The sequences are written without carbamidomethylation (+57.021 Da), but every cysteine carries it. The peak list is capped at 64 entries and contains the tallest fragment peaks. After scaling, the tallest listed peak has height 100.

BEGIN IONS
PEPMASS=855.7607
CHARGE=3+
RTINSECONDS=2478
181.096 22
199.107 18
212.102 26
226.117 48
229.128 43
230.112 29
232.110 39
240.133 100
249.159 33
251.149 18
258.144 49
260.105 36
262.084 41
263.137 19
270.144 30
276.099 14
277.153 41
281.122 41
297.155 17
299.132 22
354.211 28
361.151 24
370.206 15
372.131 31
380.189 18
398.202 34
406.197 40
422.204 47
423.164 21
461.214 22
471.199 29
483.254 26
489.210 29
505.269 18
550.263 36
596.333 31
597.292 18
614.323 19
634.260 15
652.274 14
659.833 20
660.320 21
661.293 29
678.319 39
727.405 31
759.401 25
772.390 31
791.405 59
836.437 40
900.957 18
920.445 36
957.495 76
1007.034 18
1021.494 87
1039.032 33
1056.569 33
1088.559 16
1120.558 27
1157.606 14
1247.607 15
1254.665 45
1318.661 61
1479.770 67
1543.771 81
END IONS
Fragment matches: 181.096 [int(PT-H2O)]; 199.107 [int(PT)]; 212.102 [b3-H2O]; 226.117 [int(PGA)]; 230.112 [b3]; 232.110 [int(CV-CO)]; 249.159 [int(YL-CO)]; 258.144 [y2-NH3]; 260.105 [int(CV)]; 262.084 [int(TC)]; 263.137 [int(VY)]; 270.144 [int(APT)]; 276.099 [int(QM(+15.99))]; 277.153 [int(YL)]; 354.211 [int(KPGA)]; 361.151 [int(TCV)]; 370.206 [int(LQQ)]; 372.131 [b4-H2O]; 406.197 [int(YLE)]; 422.204 [y3]; 461.214 [a5]; 471.199 [b5-H2O]; 489.210 [b5]; 550.263 [y4]; 614.323 [y5-CH4SO]; 634.260 [b6-H2O]; 652.274 [b6]; 659.833 [y11++]; 661.293 [y5-NH3]; 678.319 [y5]; 727.405 [y6-CH4SO]; 772.390 [y14++]; 791.405 [y6]; 836.437 [y15++]; 900.957 [y16++]; 920.445 [y7]; 957.495 [y17++]; 1007.034 [y18-CH4SO++]; 1021.494 [y8]; 1039.032 [y18++]; 1056.569 [y9-CH4SO]; 1088.559 [y19++]; 1120.558 [y9]; 1157.606 [y10-CH4SO]; 1247.607 [b12]; 1254.665 [y11-CH4SO]; 1318.661 [y11]; 1479.770 [y14-CH4SO]; 1543.771 [y14]
Likeliest peptide: GATCVYLEKPGAPTVTELQQM(+15.99)QK (confidence 0.99)
Calculated mass: 2564.2615 Da; Precursor error: -0.5 ppm; Bonds covered: 15 of 22; Precursor neutral mass: 2564.260 Da

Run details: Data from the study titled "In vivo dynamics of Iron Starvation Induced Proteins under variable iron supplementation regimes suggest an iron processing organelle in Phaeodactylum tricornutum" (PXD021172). Species: Phaeodactylum tricornutum. The sample: material: cells. Digested with trypsin. MS used: Q Exactive Plus.